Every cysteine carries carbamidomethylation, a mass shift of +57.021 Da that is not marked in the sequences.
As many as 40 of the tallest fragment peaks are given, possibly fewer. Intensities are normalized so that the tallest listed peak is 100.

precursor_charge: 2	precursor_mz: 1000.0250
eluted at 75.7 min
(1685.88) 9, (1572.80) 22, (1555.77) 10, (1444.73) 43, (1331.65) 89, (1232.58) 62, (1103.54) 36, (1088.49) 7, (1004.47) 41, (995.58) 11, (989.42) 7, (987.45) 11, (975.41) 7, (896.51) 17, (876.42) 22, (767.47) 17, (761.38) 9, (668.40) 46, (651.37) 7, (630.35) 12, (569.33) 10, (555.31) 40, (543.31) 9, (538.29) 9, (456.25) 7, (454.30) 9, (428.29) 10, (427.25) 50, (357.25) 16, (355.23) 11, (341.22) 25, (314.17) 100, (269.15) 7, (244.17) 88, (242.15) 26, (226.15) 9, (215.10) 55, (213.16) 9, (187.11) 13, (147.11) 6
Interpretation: DVVLQIVEVQDMSDALPK (almost certain, 99%)
Precursor error: +0.6 ppm
Explained intensity: 96%
Cleavages seen: 16 of 17
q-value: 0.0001
Taxon: Synechocystis sp.
Observed mass: 1998.035 Da
Annotated peaks: b3 (314.17) | y12 (1331.65) | y2 (244.17) | y11 (1232.58) | b2 (215.10) | b4 (427.25) | b6 (668.40) | y13 (1444.73) | y9 (1004.47) | b5 (555.31) | y10 (1103.54) | LQ internal (242.15) | VLQ internal (341.22) | y8 (876.42) | y14 (1572.80) | b7 (767.47) | b8 (896.51) | y3 (357.25) | a2 (187.11) | y6 (630.35) | y9-NH3 (987.45) | b9 (995.58) | LQI internal (355.23) | y4 (428.29) | y14-NH3 (1555.77) | y2-H2O (226.15) | b5-NH3 (538.29) | y15 (1685.88) | VLQI internal (454.30) | y7 (761.38) | VL internal (213.16) | y5 (543.31) | VEVQ internal (456.25) | b6-NH3 (651.37) | y1 (147.11)

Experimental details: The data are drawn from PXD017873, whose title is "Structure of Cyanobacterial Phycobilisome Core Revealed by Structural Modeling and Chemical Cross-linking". Sample source (organism): Synechocystis sp. PCC 6803 substr. GT-S. Recorded for this sample: treatment: BS3 chemical cross-linking. Proteins were proteolysed with trypsin. The spectra were recorded on Q Exactive HF.